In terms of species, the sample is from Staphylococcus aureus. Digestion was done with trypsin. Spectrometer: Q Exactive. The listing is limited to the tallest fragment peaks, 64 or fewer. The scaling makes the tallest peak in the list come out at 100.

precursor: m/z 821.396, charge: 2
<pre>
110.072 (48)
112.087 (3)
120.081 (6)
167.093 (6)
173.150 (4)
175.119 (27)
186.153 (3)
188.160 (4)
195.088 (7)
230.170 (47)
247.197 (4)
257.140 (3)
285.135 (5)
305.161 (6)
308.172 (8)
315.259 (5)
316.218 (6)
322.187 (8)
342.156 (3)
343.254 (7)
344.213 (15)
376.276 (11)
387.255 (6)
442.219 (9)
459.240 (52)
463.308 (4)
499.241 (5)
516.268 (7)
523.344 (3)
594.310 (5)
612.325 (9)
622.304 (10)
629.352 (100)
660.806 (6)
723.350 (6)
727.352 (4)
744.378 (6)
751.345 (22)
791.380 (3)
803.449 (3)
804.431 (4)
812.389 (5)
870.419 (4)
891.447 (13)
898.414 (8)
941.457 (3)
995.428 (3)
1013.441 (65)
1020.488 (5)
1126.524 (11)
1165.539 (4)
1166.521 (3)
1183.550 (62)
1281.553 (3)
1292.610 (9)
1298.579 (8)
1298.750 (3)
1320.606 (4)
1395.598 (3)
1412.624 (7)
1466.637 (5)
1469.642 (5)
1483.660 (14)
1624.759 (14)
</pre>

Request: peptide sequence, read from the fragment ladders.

The precursor, m/z 821.396 with charge state 2+, has neutral mass 1640.777 Da.

The y ions, taken from the C-terminus, build up from water plus a proton (19.018):
y1 175.119: +156.101 = R
y2 322.187: +147.068 = F
y4 516.268: +194.081 = possibly G + H
y5 629.352: +113.084 = L/I
y6 744.378: +115.026 = D
y7 891.447: +147.069 = F
y8 1020.488: +129.041 = E
y10 1298.579: +278.091 = possibly D + Y, or F + M, or M + M(+15.99)
Interval from the last y ion to the full peptide (MH+): 343.21 = N with the terminal +229.16

b series, reading in from the N-terminus, initial value a proton (1.007):
b1 344.213: +343.206 = N with the terminal +229.16
b2 459.240: +115.027 = D
b3 622.304: +163.064 = Y
b4 751.345: +129.041 = E
b5 898.414: +147.069 = F
b6 1013.441: +115.027 = D
b7 1126.524: +113.083 = L/I
b8 1183.550: +57.026 = G
b9 1320.606: +137.056 = H
Subtracting water and the last b ion from MH+: 303.17 = possibly F + R

This spectrum was matched to [TMT6plex]-NDYEFDLGHFR, which has a computed mass of 1640.779 Da. The steps do not tell L from I, so the letters chosen there are not shown by the ladders.

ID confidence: high
Ions assigned: y1 175.119, y2 322.187, y4 516.268, y5 629.352, y6 744.378, y7 891.447, y8 1020.488, y10 1298.579, b1 344.213, b2 459.240, b3 622.304, b4 751.345, b5 898.414, b6 1013.441, b7 1126.524, b8 1183.550, b9 1320.606, b9^2 660.806, y2-NH3 305.161, y4-NH3 499.241, y5-NH3 612.325, y6-NH3 727.352, y10-NH3 1281.553, b6-H2O 995.428, b8-H2O 1165.539, b8-NH3 1166.521, a1 316.218, a3 594.310, a4 723.350, a5 870.419, a9 1292.610, precursor-H2O^2 812.389, int(GH-CO) 167.093, int(GH) 195.088, int(HF-CO) 257.140, int(HF) 285.135, int(LGH) 308.172, int(GHF) 342.156, Imm-H 110.072, Imm-R-NH3 112.087, Imm-F 120.081, cleaved tag 230.170